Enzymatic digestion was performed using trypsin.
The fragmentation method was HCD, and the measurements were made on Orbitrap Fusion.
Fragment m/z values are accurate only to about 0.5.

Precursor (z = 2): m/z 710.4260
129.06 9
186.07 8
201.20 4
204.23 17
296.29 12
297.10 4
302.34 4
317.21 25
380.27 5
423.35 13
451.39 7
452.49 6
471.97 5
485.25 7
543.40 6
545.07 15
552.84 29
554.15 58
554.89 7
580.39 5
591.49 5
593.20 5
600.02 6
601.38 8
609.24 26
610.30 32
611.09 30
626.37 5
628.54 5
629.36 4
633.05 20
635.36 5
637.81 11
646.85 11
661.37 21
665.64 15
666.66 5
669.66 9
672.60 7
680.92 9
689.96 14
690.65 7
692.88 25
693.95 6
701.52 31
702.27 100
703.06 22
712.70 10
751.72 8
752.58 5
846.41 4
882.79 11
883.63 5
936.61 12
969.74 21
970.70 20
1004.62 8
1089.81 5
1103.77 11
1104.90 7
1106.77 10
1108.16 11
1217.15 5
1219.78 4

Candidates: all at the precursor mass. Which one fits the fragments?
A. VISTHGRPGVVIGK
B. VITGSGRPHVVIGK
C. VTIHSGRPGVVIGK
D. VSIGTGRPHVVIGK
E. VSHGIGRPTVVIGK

C
Ion types: b and y; matched: 11 for A, 10 for B, 19 for C, 8 for D and 8 for E.

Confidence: 99%
Assignments: 129.06 is y1-H2O, 186.07 is y2-H2O, 201.20 is b2, 204.23 is y2, 296.29 is b3-H2O, 317.21 is y3, 423.35 is a4, 451.39 is b4, 545.07 is y11-H2O++, 554.15 is y11++, 609.24 is b12++, 610.30 is y12++, 661.37 is y13++, 669.66 is y7, 701.52 is p-H2O++, 751.72 is b7, 882.79 is y9, 883.63 is y9 isotope, 969.74 is y10, 1004.62 is b10, 1089.81 is y11-NH3, 1103.77 is b11, 1104.90 is b11 isotope, 1106.77 is y11, 1219.78 is y12